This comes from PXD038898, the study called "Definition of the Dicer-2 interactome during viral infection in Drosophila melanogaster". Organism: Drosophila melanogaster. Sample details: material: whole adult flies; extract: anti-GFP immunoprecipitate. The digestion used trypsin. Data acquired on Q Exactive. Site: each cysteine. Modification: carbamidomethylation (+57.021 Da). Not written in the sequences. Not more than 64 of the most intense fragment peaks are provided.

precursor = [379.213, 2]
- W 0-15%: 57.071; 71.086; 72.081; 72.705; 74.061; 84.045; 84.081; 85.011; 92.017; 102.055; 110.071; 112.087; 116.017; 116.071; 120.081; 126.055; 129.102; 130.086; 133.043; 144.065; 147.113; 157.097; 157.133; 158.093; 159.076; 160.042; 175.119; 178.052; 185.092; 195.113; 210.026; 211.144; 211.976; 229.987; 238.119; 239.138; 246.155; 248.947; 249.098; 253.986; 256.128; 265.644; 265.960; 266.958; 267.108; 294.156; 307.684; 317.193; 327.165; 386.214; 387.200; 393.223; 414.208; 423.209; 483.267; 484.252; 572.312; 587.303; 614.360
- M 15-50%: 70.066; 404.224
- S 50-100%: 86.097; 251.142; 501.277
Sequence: (+42.01)-TLPSAAR, confident, 99%
Modifications: acetylation on the N-terminus | Calculated monoisotopic mass: 756.4130 Da | Backbone bonds with an ion: 6 of 6 | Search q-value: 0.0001 | Organism: Drosophila melanogaster | Measured neutral mass: 756.411 Da
Interpreted peaks:
| m/z | ion |
|---|---|
| 86.10 | immonium L/I |
| 501.28 | y5 |
| 251.14 | y5^2 |
| 70.07 | immonium P |
| 404.22 | y4 |
| 239.14 | b2-18 |
| 175.12 | y1 |
| 74.06 | immonium T |
| 317.19 | y3 |
| 157.10 | internal PS-28 |
| 484.25 | y5-17 |
| 246.16 | y2 |
| 185.09 | internal PS |
| 116.07 | a1 |
| 483.27 | y5-18 |
| 256.13 | internal PSA |
| 211.14 | internal LP |
| 307.68 | y6^2 |
| 159.08 | internal SA |
| 614.36 | y6 |
| 327.17 | internal PSAA |
| 144.07 | b1 |
| 112.09 | immonium R-17 |
| 158.09 | y1-17 |
| 238.12 | internal PSA-18 |
| 386.21 | y4-18 |
| 387.20 | y4-17 |